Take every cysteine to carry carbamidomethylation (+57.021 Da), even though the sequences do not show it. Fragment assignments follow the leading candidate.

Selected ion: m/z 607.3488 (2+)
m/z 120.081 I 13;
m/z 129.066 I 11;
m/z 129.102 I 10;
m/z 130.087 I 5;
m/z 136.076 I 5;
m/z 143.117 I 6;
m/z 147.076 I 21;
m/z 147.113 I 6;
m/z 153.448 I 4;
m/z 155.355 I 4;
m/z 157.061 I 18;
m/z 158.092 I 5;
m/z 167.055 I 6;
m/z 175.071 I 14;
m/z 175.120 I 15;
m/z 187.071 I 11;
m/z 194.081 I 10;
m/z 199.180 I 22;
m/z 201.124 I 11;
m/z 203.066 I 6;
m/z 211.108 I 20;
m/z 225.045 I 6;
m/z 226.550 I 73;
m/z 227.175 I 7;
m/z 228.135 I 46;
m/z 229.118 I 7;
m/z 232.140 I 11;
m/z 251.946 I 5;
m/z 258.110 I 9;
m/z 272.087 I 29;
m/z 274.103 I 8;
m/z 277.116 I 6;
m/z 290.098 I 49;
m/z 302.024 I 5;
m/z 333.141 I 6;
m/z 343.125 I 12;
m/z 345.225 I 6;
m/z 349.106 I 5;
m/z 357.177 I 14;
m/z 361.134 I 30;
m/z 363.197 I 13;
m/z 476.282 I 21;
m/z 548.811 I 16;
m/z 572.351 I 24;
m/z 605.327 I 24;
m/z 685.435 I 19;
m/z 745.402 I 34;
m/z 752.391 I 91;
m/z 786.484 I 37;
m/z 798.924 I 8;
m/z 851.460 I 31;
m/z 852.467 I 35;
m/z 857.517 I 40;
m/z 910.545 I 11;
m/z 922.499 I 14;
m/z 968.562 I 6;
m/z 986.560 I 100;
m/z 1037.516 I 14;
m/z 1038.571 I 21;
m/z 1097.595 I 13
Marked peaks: y1 +R (175.120), y2 +G (232.140), y3 +I (345.225), y5 +NL (572.351), y6 +I (685.435), y7 +T (786.484), y8 +A (857.517), y9 +E (986.560), b2 +VQ (228.135), b3 +E (357.177), y1-NH3 (158.092), y9-H2O (968.562), y10-NH3 (1097.595), y10-H2O++ (548.811), b2-NH3 (211.108), b8-H2O (851.460)
Possible peptides:
#1 VQEATINLIGR (confidence 0.99)
Molecular formula: C52H92N16O17 | Monoisotopic mass: 1212.6826 Da | Share of listed intensity explained: 36% | Backbone bonds with an ion: 8 of 10 | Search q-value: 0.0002 | Stretches of unproven order: V1-Q2, N7-L8
Probable second peptide in the scan: SSDAVFELSTR/2 at m/z 606.30, with b2 (175.071), b3 (290.098), b4 (361.134), y3 (363.197), y4 (476.282), y5 (605.327), y6 (752.391), y8 (922.499)

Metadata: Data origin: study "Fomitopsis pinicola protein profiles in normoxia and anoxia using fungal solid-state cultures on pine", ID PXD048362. Biological source: Fomitopsis pinicola. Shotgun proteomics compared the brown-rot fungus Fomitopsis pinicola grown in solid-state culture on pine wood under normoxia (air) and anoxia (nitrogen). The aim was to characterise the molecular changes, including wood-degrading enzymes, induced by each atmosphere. Proteins run briefly into SDS-PAGE, excised as a single band, trypsin digested; peptides analysed by LC-MS/MS on an Orbitrap (Q-Exactive HF / Exploris 480). Protease: trypsin. Spectra from Orbitrap Exploris 480.